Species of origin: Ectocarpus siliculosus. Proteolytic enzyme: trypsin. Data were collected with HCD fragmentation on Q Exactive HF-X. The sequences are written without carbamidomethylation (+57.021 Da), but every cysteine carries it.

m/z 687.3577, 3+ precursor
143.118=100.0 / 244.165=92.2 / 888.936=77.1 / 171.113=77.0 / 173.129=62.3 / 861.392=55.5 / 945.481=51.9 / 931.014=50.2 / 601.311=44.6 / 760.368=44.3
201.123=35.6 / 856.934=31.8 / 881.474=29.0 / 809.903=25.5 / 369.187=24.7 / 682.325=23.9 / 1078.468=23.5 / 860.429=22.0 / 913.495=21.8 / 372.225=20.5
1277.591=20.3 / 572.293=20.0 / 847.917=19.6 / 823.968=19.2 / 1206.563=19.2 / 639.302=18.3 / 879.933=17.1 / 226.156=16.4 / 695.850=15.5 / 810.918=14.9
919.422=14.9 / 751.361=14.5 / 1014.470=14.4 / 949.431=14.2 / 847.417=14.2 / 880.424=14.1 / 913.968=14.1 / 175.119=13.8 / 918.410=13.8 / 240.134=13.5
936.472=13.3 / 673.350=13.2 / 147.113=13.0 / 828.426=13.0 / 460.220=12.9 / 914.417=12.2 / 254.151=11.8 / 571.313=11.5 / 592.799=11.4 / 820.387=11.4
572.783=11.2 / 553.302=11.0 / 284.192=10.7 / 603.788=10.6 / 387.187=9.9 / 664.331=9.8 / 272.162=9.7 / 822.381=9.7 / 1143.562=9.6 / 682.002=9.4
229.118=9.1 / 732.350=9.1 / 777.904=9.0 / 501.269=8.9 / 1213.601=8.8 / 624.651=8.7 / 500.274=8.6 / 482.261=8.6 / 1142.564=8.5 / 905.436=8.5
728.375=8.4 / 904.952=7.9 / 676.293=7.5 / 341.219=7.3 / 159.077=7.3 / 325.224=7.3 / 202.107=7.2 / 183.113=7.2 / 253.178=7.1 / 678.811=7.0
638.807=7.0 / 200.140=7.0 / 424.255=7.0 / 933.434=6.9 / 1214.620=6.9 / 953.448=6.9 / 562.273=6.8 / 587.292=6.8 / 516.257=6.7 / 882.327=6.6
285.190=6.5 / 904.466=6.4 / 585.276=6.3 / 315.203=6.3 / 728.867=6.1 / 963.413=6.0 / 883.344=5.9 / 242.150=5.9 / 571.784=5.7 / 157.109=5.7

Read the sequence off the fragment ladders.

Precursor record: m/z 687.3577 | charge 3+ | neutral mass 2059.051 Da.

y ions: C-terminus first, starting mass water plus a proton (19.018):
y1 147.113: +128.095 = K
y2 244.165: +97.052 = P
y3 315.203: +71.038 = A
y4 372.225: +57.022 = G
y5 501.269: +129.044 = E
y7 673.350: +172.081 = maybe A + T; order not shown
y8 820.387: +147.037 = M(+15.99)
y9 949.431: +129.044 = E
y10 1078.468: +129.037 = E
y11 1206.563: +128.095 = K
y12 1277.591: +71.028 = A
From the final y ion to the full peptide (MH+): 782.47 = a stretch of undetermined residues

b ions, from the N-terminus, starting at a proton (1.007):
b2 171.113: +170.106 = maybe A + V, or G + L/I; order not shown
b3 284.192: +113.079 = L/I
b4 341.219: +57.027 = G

From b 341.219, y 1277.591 and the neutral mass: 442.26 = a stretch of undetermined residues

These steps get as far as (170.106 Da)LG(442.26 Da)AKEEM(ox)(172.081 Da)EGAPK, leaving the gaps open. L is written for L/I.

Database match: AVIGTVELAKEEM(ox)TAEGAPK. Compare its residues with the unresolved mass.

Gap 170.106 -> AV (170.106)
Gap 442.26 -> TVEL (442.243)
Gap 172.081 -> TA (172.085)
Whole peptide: calculated 2059.051 Da, measured 2059.051.

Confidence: near certain
Assignments: 143.12 a2, 147.11 y1, 159.08 internal-GT, 171.11 b2, 173.13 internal-TV-CO, 183.11 internal-TV-H2O, 200.14 internal-AK, 201.12 internal-TV, 226.16 y2-H2O, 229.12 internal-VE, 244.17 y2, 254.15 internal-IGT-H2O, 272.16 internal-IGT, 284.19 b3, 315.20 y3, 341.22 b4, 372.23 y4, 387.19 internal-KEE, 424.26 b5-H2O, 501.27 y5, 571.78 y11-CH4SO^2+, 603.79 y11^2+, 639.30 y12^2+, 673.35 y7, 695.85 y13^2+, 728.38 y14-CH4SO^2+, 751.36 y14-H2O^2+, 760.37 y14^2+, 777.90 y15-CH4SO^2+, 809.90 y15^2+, 820.39 y8, 828.43 y16-CH4SO^2+, 856.93 y17-CH4SO^2+, 860.43 y16^2+, 879.93 y17-H2O^2+, 880.42 y17-NH3^2+, 888.94 y17^2+, 936.47 y18-H2O^2+, 945.48 y18^2+, 949.43 y9, 1014.47 y10-CH4SO, 1078.47 y10, 1142.56 y11-CH4SO, 1143.56 y11-CH4SO isotope, 1206.56 y11, 1213.60 y12-CH4SO, 1277.59 y12